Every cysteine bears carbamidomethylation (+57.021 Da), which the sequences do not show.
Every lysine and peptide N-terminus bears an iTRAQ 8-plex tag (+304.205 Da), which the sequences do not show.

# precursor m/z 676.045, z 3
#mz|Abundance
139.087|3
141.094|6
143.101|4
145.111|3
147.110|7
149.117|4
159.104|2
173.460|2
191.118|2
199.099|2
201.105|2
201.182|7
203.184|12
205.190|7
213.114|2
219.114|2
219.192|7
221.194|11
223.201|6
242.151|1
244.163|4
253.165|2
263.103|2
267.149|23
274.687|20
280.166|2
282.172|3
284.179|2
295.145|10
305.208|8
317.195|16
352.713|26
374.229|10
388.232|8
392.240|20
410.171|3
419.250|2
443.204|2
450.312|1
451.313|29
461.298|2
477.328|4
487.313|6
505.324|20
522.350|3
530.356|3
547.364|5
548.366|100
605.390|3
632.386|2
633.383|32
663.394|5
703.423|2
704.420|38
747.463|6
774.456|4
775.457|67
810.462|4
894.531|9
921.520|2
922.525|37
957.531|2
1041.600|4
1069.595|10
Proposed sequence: SIQAAFFFFDPK
Probability: 99%
PTMs: only the fixed ones; Elemental formula: C85[13C]14H144N20[15N]2O23; Matched intensity: 70%; Bond coverage: 11 of 11; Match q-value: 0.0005; Observed mass: 2025.113 Da
Assignments: 548.366 [y2] | 775.457 [b5] | 704.420 [b4] | 922.525 [b6] | 633.383 [b3] | 451.313 [y1] | 267.149 [int. FF-CO] | 274.687 [y2²⁺] | 392.240 [b1] | 505.324 [b2] | 1069.595 [b7] | 295.145 [int. FF] | 894.531 [a6] | 747.463 [a5] | 487.313 [b2-H2O] | 663.394 [y3] | 477.328 [a2] | 810.462 [y4] | 1041.600 [a7] | 605.390 [a3] | 410.171 [int. FFD] | 530.356 [y2-H2O] | 957.531 [y5] | 263.103 [int. FD]

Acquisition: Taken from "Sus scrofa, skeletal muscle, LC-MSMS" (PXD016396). Taxon: Sus scrofa domesticus. Sample details: run type: fraction series; strain: Duroc x Landrace x Large White crossbred; material: longissimus dorsi skeletal muscle; multiplexed diets: control (1.31% lysine), lysine deficiency (0.83% lysine), lysine rescue, pooled reference; fraction: 12. The peptides result from digestion with trypsin. Fragmentation by HCD; spectra measured on Orbitrap Fusion.